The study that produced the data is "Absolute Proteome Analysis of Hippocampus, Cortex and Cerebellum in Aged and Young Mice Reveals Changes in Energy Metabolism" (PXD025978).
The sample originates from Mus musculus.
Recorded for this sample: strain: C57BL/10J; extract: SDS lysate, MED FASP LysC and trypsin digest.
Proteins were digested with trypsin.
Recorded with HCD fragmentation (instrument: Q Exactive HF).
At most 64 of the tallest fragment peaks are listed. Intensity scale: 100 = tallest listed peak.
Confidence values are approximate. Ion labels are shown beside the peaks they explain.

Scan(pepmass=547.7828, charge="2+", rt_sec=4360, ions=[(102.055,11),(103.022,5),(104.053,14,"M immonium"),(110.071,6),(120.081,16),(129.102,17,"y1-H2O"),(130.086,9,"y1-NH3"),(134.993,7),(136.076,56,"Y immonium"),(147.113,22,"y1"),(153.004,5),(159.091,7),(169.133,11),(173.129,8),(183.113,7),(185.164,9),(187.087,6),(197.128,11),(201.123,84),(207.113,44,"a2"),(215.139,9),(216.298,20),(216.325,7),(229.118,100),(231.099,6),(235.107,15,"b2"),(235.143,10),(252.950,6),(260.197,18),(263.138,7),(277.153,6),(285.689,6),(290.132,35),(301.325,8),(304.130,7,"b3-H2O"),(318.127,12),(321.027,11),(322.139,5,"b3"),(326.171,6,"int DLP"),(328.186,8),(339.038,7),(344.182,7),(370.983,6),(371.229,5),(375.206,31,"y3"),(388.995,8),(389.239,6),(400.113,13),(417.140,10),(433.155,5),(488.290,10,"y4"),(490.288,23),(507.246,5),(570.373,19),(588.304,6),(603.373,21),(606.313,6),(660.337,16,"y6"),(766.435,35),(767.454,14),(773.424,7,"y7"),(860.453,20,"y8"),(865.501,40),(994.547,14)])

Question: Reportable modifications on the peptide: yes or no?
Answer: No modifications to list.

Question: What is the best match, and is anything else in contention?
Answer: AYSLGDLPMK, confident, 99%
Probably mixed in: VEVYLTELK, 2+, precursor 547.31. Ions: b2 229.118, y2 260.197, b3 328.186, y3 389.239, y4 490.288, y5 603.373, y6 766.435, y7 865.501, y8 994.547